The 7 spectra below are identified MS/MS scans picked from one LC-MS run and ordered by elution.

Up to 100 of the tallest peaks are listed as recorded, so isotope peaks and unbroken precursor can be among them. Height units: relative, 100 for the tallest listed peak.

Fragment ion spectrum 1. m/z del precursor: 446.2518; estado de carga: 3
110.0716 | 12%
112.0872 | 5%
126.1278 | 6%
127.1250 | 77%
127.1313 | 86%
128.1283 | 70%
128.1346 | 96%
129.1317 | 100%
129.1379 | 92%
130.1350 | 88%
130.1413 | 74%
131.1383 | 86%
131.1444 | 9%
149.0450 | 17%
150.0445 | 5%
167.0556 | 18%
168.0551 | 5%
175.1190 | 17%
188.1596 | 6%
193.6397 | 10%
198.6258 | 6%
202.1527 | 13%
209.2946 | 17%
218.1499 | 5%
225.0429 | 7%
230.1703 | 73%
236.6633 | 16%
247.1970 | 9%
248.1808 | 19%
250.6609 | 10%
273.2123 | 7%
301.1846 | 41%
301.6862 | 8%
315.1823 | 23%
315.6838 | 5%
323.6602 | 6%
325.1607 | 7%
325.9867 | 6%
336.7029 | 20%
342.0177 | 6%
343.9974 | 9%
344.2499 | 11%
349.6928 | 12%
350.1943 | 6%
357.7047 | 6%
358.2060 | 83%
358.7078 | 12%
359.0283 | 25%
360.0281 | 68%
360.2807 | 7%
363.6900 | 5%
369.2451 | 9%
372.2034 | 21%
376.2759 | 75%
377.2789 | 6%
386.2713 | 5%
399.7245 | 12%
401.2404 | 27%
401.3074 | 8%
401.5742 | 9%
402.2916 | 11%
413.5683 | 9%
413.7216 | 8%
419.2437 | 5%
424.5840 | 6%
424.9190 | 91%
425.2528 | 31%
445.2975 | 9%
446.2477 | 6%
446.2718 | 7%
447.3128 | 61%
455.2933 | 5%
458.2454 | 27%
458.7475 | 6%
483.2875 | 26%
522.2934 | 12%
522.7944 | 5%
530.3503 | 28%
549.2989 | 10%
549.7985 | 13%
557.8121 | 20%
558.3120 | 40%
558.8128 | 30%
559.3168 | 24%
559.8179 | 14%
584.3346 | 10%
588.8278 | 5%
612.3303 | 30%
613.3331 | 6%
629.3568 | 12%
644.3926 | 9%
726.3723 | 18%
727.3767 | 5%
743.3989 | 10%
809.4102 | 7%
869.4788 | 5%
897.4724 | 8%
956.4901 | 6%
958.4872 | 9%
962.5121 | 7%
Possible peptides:
- [TMT6plex]-RNENM[Oxidation]AK[TMT6plex] (probable, 95%)
Monoisotopic mass: 1335.7335 Da
Intensity explained: 58%
Order not shown by the fragments: M5-A6
Annotated peaks:
- 376.2759: y1
- 386.2713: b1
- 193.6397: b1²⁺
- 250.6609: b2²⁺
- 629.3568: b3
- 315.1823: b3²⁺
- 743.3989: b4
- 372.2034: b4²⁺
- 530.3503: y3-CH4SO
- 644.3926: y4-CH4SO
- 483.2875: b2-NH3
- 612.3303: b3-NH3
- 726.3723: b4-NH3
- 363.6900: b4-NH3²⁺
- 897.4724: b6-CH4SO
- 424.9190: precursor-CH4SO³⁺
- 112.0872: imm(R-NH3)
- 230.1703: cleaved tag
- 126.1278: tag reporter
- 127.1250: tag reporter
- 127.1313: tag reporter
- 128.1283: tag reporter
- 128.1346: tag reporter
- 129.1317: tag reporter
- 129.1379: tag reporter
- 130.1350: tag reporter
- 130.1413: tag reporter
- 131.1383: tag reporter
- 131.1444: tag reporter
- 315.6838: b3²⁺ M+1
- 377.2789: y1 M+1
- 425.2528: precursor-CH4SO³⁺ M+1
- 613.3331: b3-NH3 M+1
- 727.3767: b4-NH3 M+1

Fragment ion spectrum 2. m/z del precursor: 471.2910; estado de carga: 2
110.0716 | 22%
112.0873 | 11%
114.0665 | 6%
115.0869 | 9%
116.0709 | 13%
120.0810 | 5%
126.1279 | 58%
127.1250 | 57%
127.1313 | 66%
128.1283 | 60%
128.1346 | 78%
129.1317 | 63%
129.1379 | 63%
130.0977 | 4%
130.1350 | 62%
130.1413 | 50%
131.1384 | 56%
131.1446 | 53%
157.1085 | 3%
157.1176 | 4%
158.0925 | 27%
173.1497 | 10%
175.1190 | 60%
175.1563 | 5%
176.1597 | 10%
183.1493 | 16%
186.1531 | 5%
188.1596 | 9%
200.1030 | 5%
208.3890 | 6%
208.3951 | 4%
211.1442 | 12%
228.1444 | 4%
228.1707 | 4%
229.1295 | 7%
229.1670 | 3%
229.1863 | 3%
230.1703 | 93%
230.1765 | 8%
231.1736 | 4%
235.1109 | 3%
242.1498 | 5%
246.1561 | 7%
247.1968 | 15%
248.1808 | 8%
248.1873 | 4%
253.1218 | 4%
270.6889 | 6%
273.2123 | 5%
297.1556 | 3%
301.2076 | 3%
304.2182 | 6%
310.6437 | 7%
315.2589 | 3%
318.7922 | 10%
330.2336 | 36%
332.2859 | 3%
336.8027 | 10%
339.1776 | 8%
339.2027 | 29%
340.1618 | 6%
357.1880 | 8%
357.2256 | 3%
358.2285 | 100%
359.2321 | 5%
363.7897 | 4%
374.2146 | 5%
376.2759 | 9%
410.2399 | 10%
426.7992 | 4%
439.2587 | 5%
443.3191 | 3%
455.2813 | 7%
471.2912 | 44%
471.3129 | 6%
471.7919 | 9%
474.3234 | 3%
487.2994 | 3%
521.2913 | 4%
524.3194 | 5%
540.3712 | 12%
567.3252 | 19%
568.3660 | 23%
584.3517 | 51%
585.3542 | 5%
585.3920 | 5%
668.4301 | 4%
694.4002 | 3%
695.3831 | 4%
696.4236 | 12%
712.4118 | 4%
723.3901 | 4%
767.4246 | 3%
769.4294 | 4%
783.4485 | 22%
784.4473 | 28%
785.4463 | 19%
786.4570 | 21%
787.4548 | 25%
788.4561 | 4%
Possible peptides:
- [TMT6plex]-AGPLQAR (secure, 99%)
Monoisotopic mass: 940.5657 Da
Intensity explained: 74%
Order not shown by the fragments: none
Annotated peaks:
- 175.1190: y1
- 246.1561: y2
- 374.2146: y3
- 487.2994: y4
- 584.3517: y5
- 301.2076: b1
- 358.2285: b2
- 455.2813: b3
- 568.3660: b4
- 696.4236: b5
- 157.1085: y1-H2O
- 158.0925: y1-NH3
- 228.1444: y2-H2O
- 229.1295: y2-NH3
- 357.1880: y3-NH3
- 567.3252: y5-NH3
- 273.2123: a1
- 330.2336: a2
- 540.3712: a4
- 668.4301: a5
- 471.2912: precursor²⁺
- 339.2027: int. PLQ
- 410.2399: int. PLQA
- 112.0873: imm(R-NH3)
- 230.1703: cleaved tag
- 126.1279: tag reporter
- 127.1250: tag reporter
- 127.1313: tag reporter
- 128.1283: tag reporter
- 128.1346: tag reporter
- 129.1317: tag reporter
- 129.1379: tag reporter
- 130.1350: tag reporter
- 130.1413: tag reporter
- 131.1384: tag reporter
- 131.1446: tag reporter
- 231.1736: cleaved tag M+1
- 359.2321: b2 M+1
- 471.7919: precursor²⁺ M+1
- 585.3542: y5 M+1

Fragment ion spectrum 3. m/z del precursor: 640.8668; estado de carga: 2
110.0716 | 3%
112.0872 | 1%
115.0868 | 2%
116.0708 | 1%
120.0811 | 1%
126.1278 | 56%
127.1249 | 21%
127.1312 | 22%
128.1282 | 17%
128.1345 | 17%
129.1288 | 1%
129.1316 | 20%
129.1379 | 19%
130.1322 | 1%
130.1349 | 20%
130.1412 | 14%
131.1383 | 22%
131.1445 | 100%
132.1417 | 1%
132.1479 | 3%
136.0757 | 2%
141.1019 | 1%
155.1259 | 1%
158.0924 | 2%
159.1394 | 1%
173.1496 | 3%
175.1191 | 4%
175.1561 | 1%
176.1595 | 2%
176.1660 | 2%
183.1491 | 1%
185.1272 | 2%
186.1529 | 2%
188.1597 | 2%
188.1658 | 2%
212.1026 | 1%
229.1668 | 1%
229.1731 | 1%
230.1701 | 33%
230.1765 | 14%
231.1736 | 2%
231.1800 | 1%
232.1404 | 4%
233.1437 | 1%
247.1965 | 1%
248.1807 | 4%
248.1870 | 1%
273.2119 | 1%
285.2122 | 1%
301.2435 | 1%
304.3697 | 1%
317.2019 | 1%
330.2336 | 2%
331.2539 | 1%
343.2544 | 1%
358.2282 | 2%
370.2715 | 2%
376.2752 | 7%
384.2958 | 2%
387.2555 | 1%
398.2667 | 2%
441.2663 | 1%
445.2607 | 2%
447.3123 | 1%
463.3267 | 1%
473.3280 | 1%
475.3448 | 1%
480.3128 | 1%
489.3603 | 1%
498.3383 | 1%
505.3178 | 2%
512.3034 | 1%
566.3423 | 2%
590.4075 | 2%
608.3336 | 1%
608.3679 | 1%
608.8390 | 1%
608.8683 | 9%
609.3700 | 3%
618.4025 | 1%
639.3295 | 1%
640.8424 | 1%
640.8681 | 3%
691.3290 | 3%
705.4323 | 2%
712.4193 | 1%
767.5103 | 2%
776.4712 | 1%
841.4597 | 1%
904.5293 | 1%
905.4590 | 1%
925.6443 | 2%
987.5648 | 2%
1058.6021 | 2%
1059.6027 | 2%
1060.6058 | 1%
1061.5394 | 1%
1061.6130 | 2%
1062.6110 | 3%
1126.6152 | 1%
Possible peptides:
- [TMT6plex]-SQMDTLK[TMT6plex] (probable, 90%)
Monoisotopic mass: 1279.7212 Da
Intensity explained: 74%
Order not shown by the fragments: none
Annotated peaks:
- 376.2752: y1
- 489.3603: y2
- 590.4075: y3
- 705.4323: y4
- 317.2019: b1
- 445.2607: b2
- 691.3290: b4
- 905.4590: b6
- 640.8681: precursor²⁺
- 230.1701: cleaved tag
- 126.1278: tag reporter
- 127.1249: tag reporter
- 127.1312: tag reporter
- 128.1282: tag reporter
- 128.1345: tag reporter
- 129.1288: tag reporter
- 129.1316: tag reporter
- 129.1379: tag reporter
- 130.1322: tag reporter
- 130.1349: tag reporter
- 130.1412: tag reporter
- 131.1383: tag reporter
- 131.1445: tag reporter
- 132.1417: tag reporter M+1
- 132.1479: tag reporter M+1
- 231.1736: cleaved tag M+1

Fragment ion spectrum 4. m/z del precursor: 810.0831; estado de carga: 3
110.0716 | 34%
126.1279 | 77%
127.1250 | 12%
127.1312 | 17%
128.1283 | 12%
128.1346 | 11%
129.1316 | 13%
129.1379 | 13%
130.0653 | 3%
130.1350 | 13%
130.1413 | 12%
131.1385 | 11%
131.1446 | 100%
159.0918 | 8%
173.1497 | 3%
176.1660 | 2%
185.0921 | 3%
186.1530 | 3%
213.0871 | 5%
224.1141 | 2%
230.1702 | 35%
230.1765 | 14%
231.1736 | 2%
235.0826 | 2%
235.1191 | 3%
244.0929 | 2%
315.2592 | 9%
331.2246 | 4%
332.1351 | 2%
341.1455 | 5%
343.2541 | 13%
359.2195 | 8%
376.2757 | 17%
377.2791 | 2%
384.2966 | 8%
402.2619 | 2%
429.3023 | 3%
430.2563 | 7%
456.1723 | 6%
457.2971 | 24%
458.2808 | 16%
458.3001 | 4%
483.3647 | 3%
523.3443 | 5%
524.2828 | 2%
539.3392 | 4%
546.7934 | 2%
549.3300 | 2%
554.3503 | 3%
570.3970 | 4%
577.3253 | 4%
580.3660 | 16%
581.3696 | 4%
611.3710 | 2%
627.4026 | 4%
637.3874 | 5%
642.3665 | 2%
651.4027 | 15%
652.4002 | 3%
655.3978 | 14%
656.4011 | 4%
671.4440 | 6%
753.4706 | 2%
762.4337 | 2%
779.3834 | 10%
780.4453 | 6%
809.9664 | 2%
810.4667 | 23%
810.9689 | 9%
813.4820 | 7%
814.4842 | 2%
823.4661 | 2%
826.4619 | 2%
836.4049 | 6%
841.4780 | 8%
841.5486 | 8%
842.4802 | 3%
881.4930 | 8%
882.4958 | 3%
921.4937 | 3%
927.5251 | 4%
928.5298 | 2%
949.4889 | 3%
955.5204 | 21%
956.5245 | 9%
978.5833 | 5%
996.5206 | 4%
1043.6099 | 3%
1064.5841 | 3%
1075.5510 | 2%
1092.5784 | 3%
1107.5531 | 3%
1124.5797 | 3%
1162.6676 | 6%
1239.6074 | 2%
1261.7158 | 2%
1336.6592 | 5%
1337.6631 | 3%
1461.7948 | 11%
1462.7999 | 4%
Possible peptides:
- [TMT6plex]-LNPTWNHPDQDTEAGFK[TMT6plex] (secure, 99%)
Monoisotopic mass: 2427.2225 Da
Intensity explained: 76%
Order not shown by the fragments: none
Annotated peaks:
- 376.2757: y1
- 523.3443: y2
- 580.3660: y3
- 651.4027: y4
- 780.4453: y5
- 881.4930: y6
- 996.5206: y7
- 1124.5797: y8
- 1239.6074: y9
- 1336.6592: y10
- 343.2541: b1
- 457.2971: b2
- 554.3503: b3
- 655.3978: b4
- 841.4780: b5
- 955.5204: b6
- 1092.5784: b7
- 546.7934: b7²⁺
- 762.4337: y5-H2O
- 1107.5531: y8-NH3
- 637.3874: b4-H2O
- 823.4661: b5-H2O
- 1075.5510: b7-NH3
- 315.2592: a1
- 429.3023: a2
- 627.4026: a4
- 813.4820: a5
- 927.5251: a6
- 1064.5841: a7
- 185.0921: int. PD-CO
- 213.0871: int. PD
- 235.1191: int. HP
- 244.0929: int. DQ
- 341.1455: int. PDQ
- 456.1723: int. PDQD
- 110.0716: imm(H)
- 159.0918: imm(W)
- 230.1702: cleaved tag
- 126.1279: tag reporter
- 127.1250: tag reporter
- 127.1312: tag reporter
- 128.1283: tag reporter
- 128.1346: tag reporter
- 129.1316: tag reporter
- 129.1379: tag reporter
- 130.1350: tag reporter
- 130.1413: tag reporter
- 131.1385: tag reporter
- 131.1446: tag reporter
- 231.1736: cleaved tag M+1
- 377.2791: y1 M+1
- 458.3001: b2 M+1
- 581.3696: y3 M+1
- 652.4002: y4 M+1
- 656.4011: b4 M+1
- 814.4842: a5 M+1
- 842.4802: b5 M+1
- 882.4958: y6 M+1
- 928.5298: a6 M+1
- 956.5245: b6 M+1
- 1337.6631: y10 M+1

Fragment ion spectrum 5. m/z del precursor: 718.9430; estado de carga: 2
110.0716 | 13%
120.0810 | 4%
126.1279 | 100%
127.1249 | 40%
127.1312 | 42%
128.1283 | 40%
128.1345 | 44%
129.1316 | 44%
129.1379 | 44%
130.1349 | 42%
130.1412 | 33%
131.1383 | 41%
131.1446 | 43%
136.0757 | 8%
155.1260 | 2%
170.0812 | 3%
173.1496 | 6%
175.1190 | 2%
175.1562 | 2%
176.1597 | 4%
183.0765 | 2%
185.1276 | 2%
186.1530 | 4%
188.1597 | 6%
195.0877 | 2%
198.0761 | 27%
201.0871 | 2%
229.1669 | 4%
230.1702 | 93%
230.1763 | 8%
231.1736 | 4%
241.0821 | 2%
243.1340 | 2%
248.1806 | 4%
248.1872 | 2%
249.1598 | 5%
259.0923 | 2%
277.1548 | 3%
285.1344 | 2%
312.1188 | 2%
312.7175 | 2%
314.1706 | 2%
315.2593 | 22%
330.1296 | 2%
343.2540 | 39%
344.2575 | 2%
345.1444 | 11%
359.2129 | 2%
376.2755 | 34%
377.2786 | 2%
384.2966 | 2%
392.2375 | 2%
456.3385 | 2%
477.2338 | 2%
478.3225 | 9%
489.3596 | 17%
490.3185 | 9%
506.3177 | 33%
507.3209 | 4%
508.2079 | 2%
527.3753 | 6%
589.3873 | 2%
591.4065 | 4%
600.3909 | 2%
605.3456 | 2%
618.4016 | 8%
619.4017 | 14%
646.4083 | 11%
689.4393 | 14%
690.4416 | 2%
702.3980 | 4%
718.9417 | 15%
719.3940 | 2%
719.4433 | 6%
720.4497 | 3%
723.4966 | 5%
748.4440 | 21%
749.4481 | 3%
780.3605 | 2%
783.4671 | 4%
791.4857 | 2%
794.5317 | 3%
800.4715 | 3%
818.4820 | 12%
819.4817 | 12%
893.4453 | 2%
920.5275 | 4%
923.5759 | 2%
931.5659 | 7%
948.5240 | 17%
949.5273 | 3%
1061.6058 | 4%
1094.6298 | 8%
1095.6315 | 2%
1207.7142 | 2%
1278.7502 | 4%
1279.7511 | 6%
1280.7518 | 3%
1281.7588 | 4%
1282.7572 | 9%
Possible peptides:
- [TMT6plex]-LYIEAEIK[TMT6plex] (secure, 99%)
Monoisotopic mass: 1435.8692 Da
Intensity explained: 83%
Order not shown by the fragments: none
Annotated peaks:
- 376.2755: y1
- 489.3596: y2
- 618.4016: y3
- 689.4393: y4
- 818.4820: y5
- 931.5659: y6
- 1094.6298: y7
- 343.2540: b1
- 506.3177: b2
- 619.4017: b3
- 748.4440: b4
- 819.4817: b5
- 948.5240: b6
- 1061.6058: b7
- 600.3909: y3-H2O
- 800.4715: y5-H2O
- 315.2593: a1
- 478.3225: a2
- 591.4065: a3
- 720.4497: a4
- 791.4857: a5
- 920.5275: a6
- 718.9417: precursor²⁺
- 183.0765: int. EA-H2O
- 201.0871: int. EA
- 243.1340: int. IE
- 249.1598: int. YI-CO
- 277.1548: int. YI
- 312.1188: int. EAE-H2O
- 314.1706: int. IEA
- 330.1296: int. EAE
- 477.2338: int. YIEA
- 136.0757: imm(Y)
- 230.1702: cleaved tag
- 126.1279: tag reporter
- 127.1249: tag reporter
- 127.1312: tag reporter
- 128.1283: tag reporter
- 128.1345: tag reporter
- 129.1316: tag reporter
- 129.1379: tag reporter
- 130.1349: tag reporter
- 130.1412: tag reporter
- 131.1383: tag reporter
- 131.1446: tag reporter
- 231.1736: cleaved tag M+1
- 344.2575: b1 M+1
- 377.2786: y1 M+1
- 507.3209: b2 M+1
- 690.4416: y4 M+1
- 719.4433: precursor²⁺ M+1
- 749.4481: b4 M+1
- 949.5273: b6 M+1
- 1095.6315: y7 M+1

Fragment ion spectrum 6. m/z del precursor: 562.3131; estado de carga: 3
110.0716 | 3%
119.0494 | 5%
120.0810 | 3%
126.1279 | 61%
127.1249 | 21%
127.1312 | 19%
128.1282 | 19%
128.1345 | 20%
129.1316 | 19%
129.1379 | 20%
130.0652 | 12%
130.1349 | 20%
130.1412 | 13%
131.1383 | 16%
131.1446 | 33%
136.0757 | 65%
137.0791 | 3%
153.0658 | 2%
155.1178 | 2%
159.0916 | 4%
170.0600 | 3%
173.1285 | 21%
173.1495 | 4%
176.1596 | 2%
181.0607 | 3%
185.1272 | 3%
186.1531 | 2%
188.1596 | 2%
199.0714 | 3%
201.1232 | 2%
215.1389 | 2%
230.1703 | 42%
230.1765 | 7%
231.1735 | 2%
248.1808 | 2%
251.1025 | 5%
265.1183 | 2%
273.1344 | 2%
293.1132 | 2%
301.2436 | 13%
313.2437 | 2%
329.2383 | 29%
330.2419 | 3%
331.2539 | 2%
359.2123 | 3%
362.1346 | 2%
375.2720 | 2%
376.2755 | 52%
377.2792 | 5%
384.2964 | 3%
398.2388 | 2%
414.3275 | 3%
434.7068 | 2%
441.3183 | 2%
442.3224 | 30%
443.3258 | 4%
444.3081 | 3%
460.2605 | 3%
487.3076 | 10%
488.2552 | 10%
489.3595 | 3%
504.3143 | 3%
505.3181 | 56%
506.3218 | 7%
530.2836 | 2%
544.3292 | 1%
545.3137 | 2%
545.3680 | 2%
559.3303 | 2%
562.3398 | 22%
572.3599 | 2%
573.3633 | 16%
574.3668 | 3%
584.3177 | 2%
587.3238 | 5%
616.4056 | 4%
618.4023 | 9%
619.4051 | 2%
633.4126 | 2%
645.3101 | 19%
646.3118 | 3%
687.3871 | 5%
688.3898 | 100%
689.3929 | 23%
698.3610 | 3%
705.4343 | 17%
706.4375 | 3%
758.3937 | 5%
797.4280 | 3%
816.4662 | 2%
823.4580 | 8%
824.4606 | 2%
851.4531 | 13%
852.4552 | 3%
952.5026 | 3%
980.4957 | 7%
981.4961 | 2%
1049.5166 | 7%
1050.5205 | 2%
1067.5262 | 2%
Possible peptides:
- [TMT6plex]-VIMDYESLEK[TMT6plex] (secure, 99%)
Monoisotopic mass: 1683.9159 Da
Intensity explained: 81%
Order not shown by the fragments: none
Annotated peaks:
- 376.2755: y1
- 505.3181: y2
- 618.4023: y3
- 705.4343: y4
- 329.2383: b1
- 442.3224: b2
- 573.3633: b3
- 688.3898: b4
- 851.4531: b5
- 980.4957: b6
- 1067.5262: b7
- 487.3076: y2-H2O
- 816.4662: y5-H2O
- 1049.5166: b7-H2O
- 301.2436: a1
- 414.3275: a2
- 545.3680: a3
- 823.4580: a5
- 952.5026: a6
- 173.1285: int. SL-CO
- 201.1232: int. SL
- 265.1183: int. YE-CO
- 293.1132: int. YE
- 136.0757: imm(Y)
- 230.1703: cleaved tag
- 126.1279: tag reporter
- 127.1249: tag reporter
- 127.1312: tag reporter
- 128.1282: tag reporter
- 128.1345: tag reporter
- 129.1316: tag reporter
- 129.1379: tag reporter
- 130.1349: tag reporter
- 130.1412: tag reporter
- 131.1383: tag reporter
- 131.1446: tag reporter
- 137.0791: imm(Y) M+1
- 231.1735: cleaved tag M+1
- 330.2419: b1 M+1
- 377.2792: y1 M+1
- 443.3258: b2 M+1
- 506.3218: y2 M+1
- 574.3668: b3 M+1
- 619.4051: y3 M+1
- 689.3929: b4 M+1
- 706.4375: y4 M+1
- 824.4606: a5 M+1
- 852.4552: b5 M+1
- 981.4961: b6 M+1
- 1050.5205: b7-H2O M+1

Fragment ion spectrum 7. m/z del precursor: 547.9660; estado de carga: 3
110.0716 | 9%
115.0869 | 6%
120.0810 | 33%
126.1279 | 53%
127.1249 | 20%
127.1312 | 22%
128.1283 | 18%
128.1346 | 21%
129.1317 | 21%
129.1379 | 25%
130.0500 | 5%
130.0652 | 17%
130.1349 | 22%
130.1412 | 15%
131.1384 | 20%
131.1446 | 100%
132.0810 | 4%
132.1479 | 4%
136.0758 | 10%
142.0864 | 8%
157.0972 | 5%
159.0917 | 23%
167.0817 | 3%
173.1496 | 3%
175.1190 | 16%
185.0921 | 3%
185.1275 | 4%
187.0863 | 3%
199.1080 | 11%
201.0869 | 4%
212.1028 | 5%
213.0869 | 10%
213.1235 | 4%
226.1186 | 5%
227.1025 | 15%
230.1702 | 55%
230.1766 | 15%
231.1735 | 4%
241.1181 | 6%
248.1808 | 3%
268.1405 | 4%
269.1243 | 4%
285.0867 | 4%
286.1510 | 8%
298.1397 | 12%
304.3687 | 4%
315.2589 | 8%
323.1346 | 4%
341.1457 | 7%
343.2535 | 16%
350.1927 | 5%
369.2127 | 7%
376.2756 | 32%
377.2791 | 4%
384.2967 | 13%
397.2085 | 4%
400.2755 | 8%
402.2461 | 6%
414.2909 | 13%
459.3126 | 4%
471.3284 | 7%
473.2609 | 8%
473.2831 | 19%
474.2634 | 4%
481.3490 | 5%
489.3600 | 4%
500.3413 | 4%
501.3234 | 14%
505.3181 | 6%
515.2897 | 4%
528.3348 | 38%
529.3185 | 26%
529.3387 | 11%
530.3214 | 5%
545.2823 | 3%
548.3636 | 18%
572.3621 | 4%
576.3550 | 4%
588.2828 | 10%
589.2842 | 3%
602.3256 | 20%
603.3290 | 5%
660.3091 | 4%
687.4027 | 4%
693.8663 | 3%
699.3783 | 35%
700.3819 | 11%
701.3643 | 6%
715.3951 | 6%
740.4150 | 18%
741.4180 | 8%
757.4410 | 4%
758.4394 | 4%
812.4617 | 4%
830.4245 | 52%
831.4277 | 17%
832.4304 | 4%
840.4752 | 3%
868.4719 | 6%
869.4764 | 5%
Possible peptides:
- [TMT6plex]-LGEWDLPEAVQR (secure, 99%)
Monoisotopic mass: 1640.8725 Da
Intensity explained: 60%
Order not shown by the fragments: V10-Q11
Annotated peaks:
- 175.1190: y1
- 402.2461: y3
- 473.2831: y4
- 602.3256: y5
- 699.3783: y6
- 350.1927: y6²⁺
- 812.4617: y7
- 343.2535: b1
- 400.2755: b2
- 529.3185: b3
- 715.3951: b4
- 830.4245: b5
- 286.1510: y2-NH3
- 315.2589: a1
- 501.3234: a3
- 687.4027: a4
- 298.1397: int. PEA
- 397.2085: int. PEAV
- 159.0917: imm(W)
- 230.1702: cleaved tag
- 126.1279: tag reporter
- 127.1249: tag reporter
- 127.1312: tag reporter
- 128.1283: tag reporter
- 128.1346: tag reporter
- 129.1317: tag reporter
- 129.1379: tag reporter
- 130.1349: tag reporter
- 130.1412: tag reporter
- 131.1384: tag reporter
- 131.1446: tag reporter
- 132.1479: tag reporter M+1
- 231.1735: cleaved tag M+1
- 530.3214: b3 M+1
- 603.3290: y5 M+1
- 700.3819: y6 M+1
- 831.4277: b5 M+1
- 832.4304: b5 M+2

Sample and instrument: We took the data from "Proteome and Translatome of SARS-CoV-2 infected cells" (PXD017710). The sample is from Homo sapiens. The sample: run type: fraction series; material: cells; fraction: 4. The sample was digested using trypsin. Mass spectrometer: Q Exactive HF. Fragmentation method: HCD.